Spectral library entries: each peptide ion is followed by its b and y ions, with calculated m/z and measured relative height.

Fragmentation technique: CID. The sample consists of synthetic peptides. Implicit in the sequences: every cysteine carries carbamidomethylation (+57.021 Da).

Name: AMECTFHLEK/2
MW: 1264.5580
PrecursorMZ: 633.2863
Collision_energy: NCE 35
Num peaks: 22
203.08 14 b2
276.16 19 y2
332.13 11 b3
337.19 2 y5++
389.24 44 y3
439.17 2 b7++
467.73 8 y7++
492.16 6 b4
495.71 6 b8++
526.30 44 y4
532.25 77 y8++
560.23 6 b9++
593.21 8 b5
597.77 54 y9++
673.37 34 y5
740.27 7 b6
774.41 56 y6
877.33 32 b7
934.45 77 y7
990.42 39 b8
1063.49 100 y8
1119.46 48 b9

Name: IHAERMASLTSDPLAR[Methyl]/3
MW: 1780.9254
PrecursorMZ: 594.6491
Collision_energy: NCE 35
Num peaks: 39
189.13 3 y1
226.12 1 b4++
235.66 3 y4++
251.15 14 b2
260.17 1 y2
304.17 3 b5++
322.19 2 b3
336.69 2 y6++
369.69 3 b6++
373.26 3 y3
387.21 2 y7++
405.21 6 b7++
443.75 2 y8++
448.72 8 b8++
451.23 3 b4
470.31 37 y4
487.27 4 y9++
505.27 21 b9++
522.79 4 y10++
555.79 17 b10++
585.34 26 y5
588.31 35 y11++
607.33 1 b5
656.82 33 b12++
666.36 5 y12++
672.37 19 y6
705.35 3 b13++
730.88 10 y13++
738.37 3 b6
761.89 5 b14++
766.40 100 y14++
773.42 18 y7
797.41 12 b15++
809.41 6 b7
834.93 9 y15++
886.50 3 y8
896.44 3 b8
973.53 2 y9
1009.52 4 b9

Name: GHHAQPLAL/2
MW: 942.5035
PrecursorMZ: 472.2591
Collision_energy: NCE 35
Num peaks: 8
203.14 7 y2
371.19 15 b7++
403.18 2 b4
406.71 100 b8++
413.28 26 y4
531.24 25 b5
741.38 14 b7
812.42 4 b8

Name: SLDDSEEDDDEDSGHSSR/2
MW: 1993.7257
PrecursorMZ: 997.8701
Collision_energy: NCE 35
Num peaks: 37
316.15 2 b3
349.18 16 y3
431.18 4 b4
486.24 14 y4
518.21 3 b5
543.26 19 y5
610.23 2 y11++
630.30 78 y6
647.25 4 b6
674.75 7 y12++
739.27 6 y13++
745.32 34 y7
776.29 8 b7
782.79 47 y14++
823.78 1 b15++
840.30 47 y15++
874.36 40 y8
891.32 17 b8
897.81 39 y16++
954.35 5 y17++
989.39 100 y9
1006.35 4 b9
1104.42 39 y10
1121.38 16 b10
1219.45 48 y11
1250.42 7 b11
1348.49 37 y12
1365.44 25 b12
1452.48 1 b13
1477.53 9 y13
1509.50 1 b14
1564.56 9 y14
1646.56 17 b15
1679.59 3 y15
1733.59 5 b16
1794.62 2 y16
1820.62 2 b17

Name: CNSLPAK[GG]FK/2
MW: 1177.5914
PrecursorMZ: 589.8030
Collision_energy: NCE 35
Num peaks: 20
275.08 14 b2
294.18 10 y2
304.18 2 y4++
352.71 2 y5++
362.11 15 b3
409.25 1 y6++
443.22 9 b7++
452.77 2 y7++
475.20 14 b4
509.79 4 y8++
516.75 5 b8++
536.32 10 y3
572.25 46 b5
607.36 6 y4
643.29 3 b6
704.41 100 y5
817.49 12 y6
885.42 8 b7
904.53 16 y7
1032.49 13 b8

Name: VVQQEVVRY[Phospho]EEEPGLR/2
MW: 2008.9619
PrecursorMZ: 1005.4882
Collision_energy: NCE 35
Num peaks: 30
442.28 86 y4
571.32 26 y5
584.30 3 b5
591.29 1 b9++
614.77 2 y9++
664.31 3 y10++
683.37 4 b6
700.36 16 y6
713.84 10 y11++
778.36 3 y12++
782.44 2 b7
784.85 4 b12++
829.41 5 y7
833.38 9 b13++
842.39 2 y13++
861.89 2 b14++
918.43 1 b15++
938.54 10 b8
955.95 14 y15++
1072.43 7 y8
1181.57 3 b9
1228.54 4 y9
1310.61 20 b10
1327.60 2 y10
1426.67 3 y11
1439.66 46 b11
1568.70 100 b12
1665.75 1 b13
1722.77 2 b14
1835.86 9 b15

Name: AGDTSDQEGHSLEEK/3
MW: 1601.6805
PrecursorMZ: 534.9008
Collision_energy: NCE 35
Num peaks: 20
244.09 11 b3
276.16 11 y2
345.14 14 b4
371.69 1 y6++
400.20 9 y7++
432.17 5 b5
464.72 3 y8++
499.69 4 b10++
518.28 2 y4
547.20 2 b6
586.26 24 y10++
599.75 1 b12++
605.31 3 y5
629.78 66 y11++
664.27 8 b13++
680.30 59 y12++
728.79 31 b14++
737.82 100 y13++
766.33 46 y14++
799.39 1 y7

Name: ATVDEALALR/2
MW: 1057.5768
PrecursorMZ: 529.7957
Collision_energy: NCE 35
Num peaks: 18
173.09 11 b2
175.12 14 y1
272.16 3 b3
288.20 49 y2
359.24 94 y3
387.19 18 b4
443.75 57 y8++
472.32 63 y4
494.28 18 y9++
516.23 18 b5
543.36 58 y5
587.27 19 b6
672.40 44 y6
700.35 42 b7
771.39 22 b8
787.43 100 y7
884.47 19 b9
886.50 70 y8

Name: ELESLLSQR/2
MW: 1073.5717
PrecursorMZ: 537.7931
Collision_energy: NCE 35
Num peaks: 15
175.12 3 y1
243.13 6 b2
303.18 13 y2
372.18 6 b3
390.21 100 y3
416.73 5 y7++
459.21 1 b4
503.29 79 y4
572.29 9 b5
616.38 13 y5
685.38 17 b6
703.41 27 y6
772.41 3 b7
832.45 18 y7
900.47 2 b8